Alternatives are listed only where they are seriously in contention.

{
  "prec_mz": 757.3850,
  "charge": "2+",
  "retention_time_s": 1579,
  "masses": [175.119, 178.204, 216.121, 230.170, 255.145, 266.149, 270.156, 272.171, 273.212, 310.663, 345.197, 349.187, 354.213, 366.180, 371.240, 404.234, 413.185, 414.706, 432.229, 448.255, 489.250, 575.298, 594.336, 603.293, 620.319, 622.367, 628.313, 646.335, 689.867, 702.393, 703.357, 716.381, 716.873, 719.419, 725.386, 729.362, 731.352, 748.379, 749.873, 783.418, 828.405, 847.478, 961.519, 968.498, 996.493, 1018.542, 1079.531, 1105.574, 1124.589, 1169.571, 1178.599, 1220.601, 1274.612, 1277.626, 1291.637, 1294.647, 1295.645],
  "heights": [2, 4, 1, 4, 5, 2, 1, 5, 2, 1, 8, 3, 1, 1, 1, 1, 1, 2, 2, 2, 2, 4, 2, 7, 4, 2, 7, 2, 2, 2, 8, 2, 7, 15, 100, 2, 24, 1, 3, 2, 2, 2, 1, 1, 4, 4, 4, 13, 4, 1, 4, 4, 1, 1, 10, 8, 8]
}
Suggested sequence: [TMT6plex]-DSGNQPPAM[Oxidation]VPR [0.99]
Modified residues: a TMT 6/10/11-plex tag on the N-terminus and oxidation on M9
Chemical formula: C60[13C]4H105N18[15N]O21S
Intensity explained: 73%
Species: Mus musculus
Neutral mass: 1512.755 Da
Ion assignments: y1 at 175.119, whole tag at 230.170, y2-NH3 at 255.145, int PPA at 266.149, y2 at 272.171, b1 at 345.197, y3-NH3 at 354.213, y3 at 371.240, a2 at 404.234, int PPAM[Oxidation] at 413.185, b2 at 432.229, b3 at 489.250, a4 at 575.298, b4 at 603.293, y6-CH4SO at 622.367, a5 at 703.357, y7-CH4SO at 719.419, parent-CH4SO++ at 725.386, b5 at 731.352, parent-H2O++ at 748.379, y7 at 783.418, b6 at 828.405, y8-CH4SO at 847.478, y9-CH4SO at 961.519, a8 at 968.498, b8 at 996.493, y10-CH4SO at 1018.542, b9-CH4SO at 1079.531, y11-CH4SO at 1105.574, y11 at 1169.571, b10-CH4SO at 1178.599

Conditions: The origin of the sample is Mus musculus. Sample details: run type: fraction series; material: liver; genotype: Hlcs floxed; time: 24 h fasted; tmt mix: eGFP-injected control and iCre-injected Hlcs liver knockout; fraction: 13. Digestion: trypsin. Spectra were recorded on Orbitrap Fusion Lumos using HCD fragmentation.